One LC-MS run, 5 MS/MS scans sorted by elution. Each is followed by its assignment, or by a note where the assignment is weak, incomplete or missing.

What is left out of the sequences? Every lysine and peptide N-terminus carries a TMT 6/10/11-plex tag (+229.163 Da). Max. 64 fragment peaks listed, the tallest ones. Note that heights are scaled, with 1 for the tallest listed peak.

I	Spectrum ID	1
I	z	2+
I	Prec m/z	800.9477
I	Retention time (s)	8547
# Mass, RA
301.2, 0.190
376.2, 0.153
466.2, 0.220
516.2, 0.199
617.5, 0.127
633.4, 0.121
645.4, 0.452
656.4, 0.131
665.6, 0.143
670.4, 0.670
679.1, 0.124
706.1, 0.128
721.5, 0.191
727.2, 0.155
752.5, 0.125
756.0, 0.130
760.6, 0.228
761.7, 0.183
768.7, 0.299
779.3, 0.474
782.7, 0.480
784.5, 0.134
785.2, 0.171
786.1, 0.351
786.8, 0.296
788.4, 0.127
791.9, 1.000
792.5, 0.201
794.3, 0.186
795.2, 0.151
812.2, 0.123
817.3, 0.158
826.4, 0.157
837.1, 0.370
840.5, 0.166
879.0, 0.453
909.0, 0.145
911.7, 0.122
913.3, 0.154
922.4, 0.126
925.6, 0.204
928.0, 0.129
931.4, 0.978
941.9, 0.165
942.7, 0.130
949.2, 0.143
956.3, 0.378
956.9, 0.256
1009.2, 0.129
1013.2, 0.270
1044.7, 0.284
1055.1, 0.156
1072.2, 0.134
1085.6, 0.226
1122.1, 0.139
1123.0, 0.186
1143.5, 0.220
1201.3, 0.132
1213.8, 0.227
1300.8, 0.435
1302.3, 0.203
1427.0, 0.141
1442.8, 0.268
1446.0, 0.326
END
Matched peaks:
* 301.2 = b1
* 516.2 = b4
* 617.5 = a5
* 645.4 = b5
* 670.4 = y6
* 791.9 = precursor-H2O++
* 913.3 = b8-H2O
* 931.4 = b8
* 956.3 = y9
* 1044.7 = b9
* 1085.6 = y10
* 1143.5 = b10
* 1213.8 = y12
* 1300.8 = y13
Call: ASGAEGNN(+0.98)IVGLLR
P(correct): 0.50
Lower-ranked matches: ASGAEGN(+0.98)NIVGLLR (0.45)
Same sequence; the site is what is uncertain.

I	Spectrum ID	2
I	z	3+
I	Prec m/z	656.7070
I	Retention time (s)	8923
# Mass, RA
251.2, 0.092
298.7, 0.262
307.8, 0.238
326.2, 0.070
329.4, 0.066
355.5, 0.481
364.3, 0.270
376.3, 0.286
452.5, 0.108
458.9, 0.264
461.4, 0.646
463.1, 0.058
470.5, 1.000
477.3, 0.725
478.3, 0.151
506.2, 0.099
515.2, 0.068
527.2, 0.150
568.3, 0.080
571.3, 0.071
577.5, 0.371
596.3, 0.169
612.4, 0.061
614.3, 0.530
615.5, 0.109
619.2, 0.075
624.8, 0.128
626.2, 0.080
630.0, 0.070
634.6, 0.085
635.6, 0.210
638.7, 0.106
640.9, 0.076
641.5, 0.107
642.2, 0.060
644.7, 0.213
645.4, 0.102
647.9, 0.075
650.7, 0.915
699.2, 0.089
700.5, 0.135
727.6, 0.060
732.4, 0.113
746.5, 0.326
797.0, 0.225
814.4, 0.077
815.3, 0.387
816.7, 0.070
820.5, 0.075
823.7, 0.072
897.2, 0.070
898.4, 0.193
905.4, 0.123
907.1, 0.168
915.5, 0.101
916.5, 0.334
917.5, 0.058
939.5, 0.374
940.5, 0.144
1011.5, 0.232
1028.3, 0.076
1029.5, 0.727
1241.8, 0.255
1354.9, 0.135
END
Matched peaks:
* 307.8 = y3++ or y6-H2O+++
* 329.4 = b1
* 364.3 = y4++
* 376.3 = y1
* 458.9 = b6++
* 461.4 = y6-H2O++
* 470.5 = y6++
* 477.3 = y2
* 478.3 = y2 isotope
* 515.2 = b7++
* 527.2 = y7++
* 568.3 = y8-H2O++
* 571.3 = b3
* 577.5 = y8++
* 596.3 = y3-H2O
* 612.4 = b9-H2O++
* 614.3 = y3
* 615.5 = y3 isotope
* 650.7 = precursor-H2O+++
* 699.2 = y10++
* 700.5 = b4
* 727.6 = y4
* 746.5 = b11++
* 797.0 = b12++
* 815.3 = b5
* 820.5 = y12++
* 916.5 = b6
* 917.5 = b6 isotope
* 939.5 = y6
* 940.5 = y6 isotope
* 1029.5 = b7
Call: VLQ(+0.98)EDTLPDLHTK
P(correct): 0.95
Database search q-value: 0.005

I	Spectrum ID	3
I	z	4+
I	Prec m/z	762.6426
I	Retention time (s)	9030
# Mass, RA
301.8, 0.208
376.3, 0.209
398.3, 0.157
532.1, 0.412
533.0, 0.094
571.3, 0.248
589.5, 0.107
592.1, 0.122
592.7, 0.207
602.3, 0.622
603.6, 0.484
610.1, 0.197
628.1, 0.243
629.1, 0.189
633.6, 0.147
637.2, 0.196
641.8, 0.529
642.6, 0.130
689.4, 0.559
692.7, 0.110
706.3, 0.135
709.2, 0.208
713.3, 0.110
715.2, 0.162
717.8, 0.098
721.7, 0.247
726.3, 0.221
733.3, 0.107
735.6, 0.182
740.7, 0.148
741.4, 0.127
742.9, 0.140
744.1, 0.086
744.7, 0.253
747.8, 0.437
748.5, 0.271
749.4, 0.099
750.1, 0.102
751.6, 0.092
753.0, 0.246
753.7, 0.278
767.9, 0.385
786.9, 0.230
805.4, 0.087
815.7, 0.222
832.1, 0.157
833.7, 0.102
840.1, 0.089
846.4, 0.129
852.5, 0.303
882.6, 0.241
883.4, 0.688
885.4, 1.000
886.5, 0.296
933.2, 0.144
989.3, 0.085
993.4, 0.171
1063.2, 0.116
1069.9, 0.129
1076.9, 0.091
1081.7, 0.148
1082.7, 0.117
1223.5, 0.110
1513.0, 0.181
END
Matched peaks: nothing assigned
Call: not identified

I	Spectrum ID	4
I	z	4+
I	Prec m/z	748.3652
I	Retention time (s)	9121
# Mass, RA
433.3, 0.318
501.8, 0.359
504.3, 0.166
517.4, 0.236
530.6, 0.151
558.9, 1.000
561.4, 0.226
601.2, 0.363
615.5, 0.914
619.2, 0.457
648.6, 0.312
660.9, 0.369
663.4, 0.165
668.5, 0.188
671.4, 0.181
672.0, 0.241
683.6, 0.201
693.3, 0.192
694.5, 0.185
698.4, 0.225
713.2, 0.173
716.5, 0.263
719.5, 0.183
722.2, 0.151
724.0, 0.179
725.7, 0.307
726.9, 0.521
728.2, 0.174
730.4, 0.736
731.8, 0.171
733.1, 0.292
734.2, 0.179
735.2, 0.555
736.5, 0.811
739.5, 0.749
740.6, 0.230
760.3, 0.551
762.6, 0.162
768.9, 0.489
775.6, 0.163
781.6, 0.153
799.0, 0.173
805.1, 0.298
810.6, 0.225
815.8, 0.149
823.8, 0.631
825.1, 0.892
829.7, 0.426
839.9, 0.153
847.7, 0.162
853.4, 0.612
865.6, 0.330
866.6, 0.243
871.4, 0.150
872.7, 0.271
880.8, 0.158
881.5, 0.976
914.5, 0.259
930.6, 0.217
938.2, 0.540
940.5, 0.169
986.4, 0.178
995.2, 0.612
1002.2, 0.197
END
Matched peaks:
* 433.3 = y2
* 501.8 = b6++
* 504.3 = y3
* 558.9 = b7++
* 561.4 = y4
* 601.2 = b3
* 615.5 = b8++
* 648.6 = y5
* 672.0 = b9++
* 735.2 = y6
* 736.5 = b10++
* 760.3 = y13++
* 825.1 = y14++
* 865.6 = b5
* 881.5 = y15++
* 938.2 = y16++
* 995.2 = y17++
Call: EIETYHNLLEGGQEDFESSGAGK plus a sodium ion in place of a proton (+21.982 Da), site not determined
P(correct): 0.90

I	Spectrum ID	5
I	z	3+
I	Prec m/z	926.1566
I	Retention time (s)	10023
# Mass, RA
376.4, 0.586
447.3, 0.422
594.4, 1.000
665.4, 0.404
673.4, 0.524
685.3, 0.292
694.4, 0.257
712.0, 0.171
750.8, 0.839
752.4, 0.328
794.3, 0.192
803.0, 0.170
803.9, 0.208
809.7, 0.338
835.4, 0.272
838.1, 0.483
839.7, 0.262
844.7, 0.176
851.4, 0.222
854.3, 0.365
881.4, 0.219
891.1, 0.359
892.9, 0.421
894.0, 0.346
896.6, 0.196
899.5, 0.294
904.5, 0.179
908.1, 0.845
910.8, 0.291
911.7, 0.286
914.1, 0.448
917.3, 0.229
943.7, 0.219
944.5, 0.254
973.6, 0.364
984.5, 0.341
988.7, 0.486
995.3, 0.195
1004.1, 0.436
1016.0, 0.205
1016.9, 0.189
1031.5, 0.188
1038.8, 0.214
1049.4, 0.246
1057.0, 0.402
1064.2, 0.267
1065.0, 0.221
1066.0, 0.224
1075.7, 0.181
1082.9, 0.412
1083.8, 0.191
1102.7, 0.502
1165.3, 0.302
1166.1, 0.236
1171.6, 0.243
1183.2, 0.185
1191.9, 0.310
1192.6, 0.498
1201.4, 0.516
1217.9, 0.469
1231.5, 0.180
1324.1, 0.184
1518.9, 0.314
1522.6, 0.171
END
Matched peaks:
* 376.4 = y1
* 447.3 = y2
* 594.4 = y3
* 665.4 = y4
* 673.4 = b5
* 694.4 = b13-H2O++
* 752.4 = y5
* 803.9 = b15++
* 809.7 = y6
* 838.1 = y15++
* 910.8 = y7
* 917.3 = y17++
* 944.5 = b8
* 973.6 = y18++
* 984.5 = b19++
* 1004.1 = b20-H2O++
* 1031.5 = b9
* 1057.0 = b21++
* 1166.1 = b23++
* 1171.6 = y10
* 1201.4 = b24++
* 1217.9 = b11
* 1518.9 = b14
Call: SGVTVSALSADTSLSSSSTGSAFAK
P(correct): 0.99
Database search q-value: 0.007

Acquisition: Taxonomy: Mus musculus. The study asks what enzyme drives futile creatine cycling in thermogenic fat cells. A purified mitochondrial fraction with phosphocreatine hydrolase activity was analysed by quantitative proteomics, identifying TNAP, and adipose tissue from mice with adipocyte TNAP depletion was compared with controls. Samples were TMTpro-multiplexed, so each run holds several conditions. Adipose tissue lysed in SDS buffer, reduced, alkylated, methanol/chloroform precipitated, Lys-C/trypsin digested, C18 cleanup, TMTpro labelled and pooled, basic pH reversed-phase fractionation, LC-MS on Orbitrap Fusion Lumos. Enzyme: trypsin. Acquisition: CID on Orbitrap Fusion Lumos. Low-resolution MS/MS; allow 0.5 m/z on fragment masses.